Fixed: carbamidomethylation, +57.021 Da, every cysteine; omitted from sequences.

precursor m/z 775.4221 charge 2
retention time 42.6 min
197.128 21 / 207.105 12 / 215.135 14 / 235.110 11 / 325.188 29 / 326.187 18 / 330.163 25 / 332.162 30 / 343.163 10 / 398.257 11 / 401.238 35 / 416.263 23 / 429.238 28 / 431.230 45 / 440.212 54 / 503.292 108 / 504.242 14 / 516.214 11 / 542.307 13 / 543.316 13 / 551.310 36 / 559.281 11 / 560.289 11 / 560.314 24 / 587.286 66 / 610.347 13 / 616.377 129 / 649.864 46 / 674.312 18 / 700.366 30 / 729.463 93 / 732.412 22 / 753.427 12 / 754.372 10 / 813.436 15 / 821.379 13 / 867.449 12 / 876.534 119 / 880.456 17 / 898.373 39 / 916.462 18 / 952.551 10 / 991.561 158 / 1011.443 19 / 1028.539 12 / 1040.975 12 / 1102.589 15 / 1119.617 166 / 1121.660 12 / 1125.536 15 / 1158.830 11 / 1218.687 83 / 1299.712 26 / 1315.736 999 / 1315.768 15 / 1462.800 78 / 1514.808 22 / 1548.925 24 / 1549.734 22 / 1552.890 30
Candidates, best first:
1. SFPVQDFLLSQLR [0.99]
Modifications: none | Calculated monoisotopic mass: 1548.8300 Da | Share of listed intensity explained: 81% | Bond coverage: 10 of 12 | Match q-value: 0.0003 | Taxon: Mus musculus | Precursor neutral mass: 1548.830 Da | Residues whose order the peaks leave open: Q11-R13
Peak annotations:
197.128  int(PV)
235.110  b2
325.188  int(PVQ)
332.162  b3
343.163  int(VQD)
416.263  y3
431.230  b4
440.212  int(PVQD)
503.292  y4
551.310  y9-H2O(2+)
559.281  b5
560.314  y9(2+)
587.286  int(PVQDF)
616.377  y5
649.864  y11-NH3(2+)
674.312  b6
700.366  int(PVQDFL)
729.463  y6
821.379  b7
876.534  y7
916.462  b8-H2O
991.561  y8
1102.589  y9-NH3
1119.617  y9
1218.687  y10
1315.736  y11
1462.800  y12

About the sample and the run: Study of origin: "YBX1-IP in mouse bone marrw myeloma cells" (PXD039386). In terms of species, the sample is from Mus musculus. Sample details: material: bone marrow myeloma cells; treatment: immunoprecipitation with anti-YBX1 antibody; extract: YBX1 immunoprecipitate, in-gel trypsin digest. Digestion was done with trypsin. Mass spectrometer Q Exactive HF, fragmentation CID.